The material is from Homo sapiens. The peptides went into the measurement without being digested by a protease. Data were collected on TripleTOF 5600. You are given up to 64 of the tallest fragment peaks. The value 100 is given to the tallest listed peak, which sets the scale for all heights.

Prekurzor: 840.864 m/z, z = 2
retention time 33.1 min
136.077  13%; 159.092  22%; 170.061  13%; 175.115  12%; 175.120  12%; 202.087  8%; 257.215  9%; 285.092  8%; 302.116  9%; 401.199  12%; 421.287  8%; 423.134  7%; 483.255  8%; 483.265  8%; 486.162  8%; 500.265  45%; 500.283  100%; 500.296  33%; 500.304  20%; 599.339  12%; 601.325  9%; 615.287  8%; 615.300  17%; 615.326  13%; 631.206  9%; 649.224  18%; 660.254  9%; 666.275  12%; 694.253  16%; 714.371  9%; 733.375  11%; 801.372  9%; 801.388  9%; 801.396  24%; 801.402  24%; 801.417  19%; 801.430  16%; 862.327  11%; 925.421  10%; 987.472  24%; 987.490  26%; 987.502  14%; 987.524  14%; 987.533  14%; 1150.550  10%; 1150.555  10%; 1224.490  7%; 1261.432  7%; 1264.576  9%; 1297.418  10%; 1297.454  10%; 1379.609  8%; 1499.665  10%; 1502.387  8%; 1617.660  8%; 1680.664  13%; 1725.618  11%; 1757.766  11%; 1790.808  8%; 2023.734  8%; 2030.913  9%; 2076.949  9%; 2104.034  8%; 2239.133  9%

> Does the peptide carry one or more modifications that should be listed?
No modifications to list.

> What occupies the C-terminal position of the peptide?
R = arginine.

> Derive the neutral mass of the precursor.
Evaluating 2 × (m/z − 1.00728) gives 1679.713 Da.

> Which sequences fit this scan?
WDDNYWSVDPLDR
Confidence: 0.99

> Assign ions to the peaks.
175.120 y1 | 500.283 y4 | 615.300 y5 | 714.371 y6 | 801.417 y7 | 987.490 y8 | 1150.555 y9 | 1264.576 y10 | 1379.609 y11 | 302.116 b2 | 694.253 b5 | 483.255 y4-NH3 | 862.327 b6-H2O | 136.077 imm(Y) | 159.092 imm(W)

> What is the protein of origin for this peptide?
Gelsolin (GSN, Q3SX14, Bos taurus), residues 712 to 724.

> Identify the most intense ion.
m/z 500.283 is due to y4, that is, the last 4 residues (PLDR), charge 1+.